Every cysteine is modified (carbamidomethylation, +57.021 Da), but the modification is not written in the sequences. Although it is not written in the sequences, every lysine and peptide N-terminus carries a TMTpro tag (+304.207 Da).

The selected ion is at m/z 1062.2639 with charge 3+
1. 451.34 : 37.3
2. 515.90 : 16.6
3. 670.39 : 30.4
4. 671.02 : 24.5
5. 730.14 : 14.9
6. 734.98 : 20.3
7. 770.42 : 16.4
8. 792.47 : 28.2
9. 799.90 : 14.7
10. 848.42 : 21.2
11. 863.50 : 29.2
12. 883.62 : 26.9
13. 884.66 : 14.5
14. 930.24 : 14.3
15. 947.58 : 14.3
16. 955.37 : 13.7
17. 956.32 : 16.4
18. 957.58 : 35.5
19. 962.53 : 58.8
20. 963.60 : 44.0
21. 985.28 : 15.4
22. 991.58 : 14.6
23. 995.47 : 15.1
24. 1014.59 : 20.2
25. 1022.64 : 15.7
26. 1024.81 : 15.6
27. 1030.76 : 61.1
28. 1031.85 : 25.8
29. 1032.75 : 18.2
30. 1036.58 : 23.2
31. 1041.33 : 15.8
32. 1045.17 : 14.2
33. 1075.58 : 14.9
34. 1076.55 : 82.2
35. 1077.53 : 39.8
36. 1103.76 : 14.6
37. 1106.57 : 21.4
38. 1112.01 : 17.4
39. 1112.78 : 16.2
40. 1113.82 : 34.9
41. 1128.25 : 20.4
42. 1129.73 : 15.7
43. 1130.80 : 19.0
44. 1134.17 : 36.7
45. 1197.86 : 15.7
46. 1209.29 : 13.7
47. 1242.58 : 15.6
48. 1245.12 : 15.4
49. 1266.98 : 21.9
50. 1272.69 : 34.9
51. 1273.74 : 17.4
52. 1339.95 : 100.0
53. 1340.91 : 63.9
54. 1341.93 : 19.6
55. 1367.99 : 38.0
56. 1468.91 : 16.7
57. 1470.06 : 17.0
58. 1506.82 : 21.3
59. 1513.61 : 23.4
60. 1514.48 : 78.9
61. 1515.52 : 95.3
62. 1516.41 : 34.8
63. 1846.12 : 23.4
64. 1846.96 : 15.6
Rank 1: TSQGNAVNPVWEEEPIVFKK
ID confidence: high
Modifications: only the fixed ones
Calculated monoisotopic mass: 3183.7750 Da
Error: -1.6 ppm
Share of listed intensity explained: 47%
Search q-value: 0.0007
From protein: 1-phosphatidylinositol 4,5-bisphosphate phosphodiesterase beta-1 (PLCB1, Q9NQ66)
Species: Homo sapiens
What each peak is: 451.34 is y1, 883.62 is y2, 1030.76 is y3, 515.90 is y3^2, 1129.73 is y4, 1339.95 is y6, 670.39 is y6^2, 1468.91 is y7, 734.98 is y7^2, 792.47 is b5, 863.50 is b6, 962.53 is b7, 1076.55 is b8, 1272.69 is b10, 730.14 is b11^2, 1367.99 is b19^2, 884.66 is y2 isotope, 963.60 is b7 isotope, 1031.85 is y3 isotope, 1077.53 is b8 isotope, 1273.74 is b10 isotope, 1340.91 is y6 isotope, 1470.06 is y7 isotope

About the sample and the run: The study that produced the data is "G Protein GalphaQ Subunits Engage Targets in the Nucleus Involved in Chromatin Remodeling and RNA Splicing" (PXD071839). The biological material was derived from Homo sapiens. The sample: strain: HEK293A; material: cells; extract: streptavidin pulldown of biotinylated proteins; multiplexed conditions: Galphaq(Q209L)-TurboID, Galphaq(wild type)-TurboID, TurboID-CaaX control. Protease used: trypsin. Recorded with CID fragmentation (instrument: Orbitrap Fusion). Fragment tolerance: 0.5 m/z.